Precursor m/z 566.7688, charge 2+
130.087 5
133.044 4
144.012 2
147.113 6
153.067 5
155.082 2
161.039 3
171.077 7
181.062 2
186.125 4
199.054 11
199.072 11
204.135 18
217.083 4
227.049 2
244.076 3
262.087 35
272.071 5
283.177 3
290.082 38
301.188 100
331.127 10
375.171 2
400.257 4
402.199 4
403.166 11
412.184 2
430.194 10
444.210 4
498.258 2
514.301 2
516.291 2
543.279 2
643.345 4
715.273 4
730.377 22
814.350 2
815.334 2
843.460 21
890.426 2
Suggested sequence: C[Carbamidomethyl]EISENVPGK
Confidence: high
Alternatives: none
Modifications: carbamidomethylation on C1 | Monoisotopic mass: 1131.5230 Da | Mass error: +0.0 ppm | Share of listed intensity explained: 88% | Bond coverage: 8 of 9 | From protein: Myosin-binding protein C, slow-type (Mybpc1, A0A571BEN1) | Taxon: Mus musculus | Precursor neutral mass: 1131.523 Da
Fragment assignments: y3+ (301.188), b2+ (290.082), a2+ (262.087), y7+ (730.377), y8+ (843.460), y2+ (204.135), b3+ (403.166), int. SE-H2O (199.072), int. SENV (430.194), int. SEN (331.127), y1+ (147.113), b2-H2O+ (272.071), y1-NH3+ (130.087), y2-H2O+ (186.125), b6-H2O+ (715.273), int. SE (217.083), a1+ (133.044), int. ISEN (444.210), y6+ (643.345), y4+ (400.257), y3-H2O+ (283.177), a3+ (375.171), int. PG (155.082), y5+ (514.301), b7-NH3+ (815.334), b7-H2O+ (814.350)

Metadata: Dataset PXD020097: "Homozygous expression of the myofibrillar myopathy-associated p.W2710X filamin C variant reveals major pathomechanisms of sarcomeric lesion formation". Taxon: Mus musculus. Recorded for this sample: material: soleus muscle fiber sarcoplasm, laser-microdissected; extract: tryptic digest. Proteins were cut into peptides with trypsin. The instrument in this experiment was Q Exactive.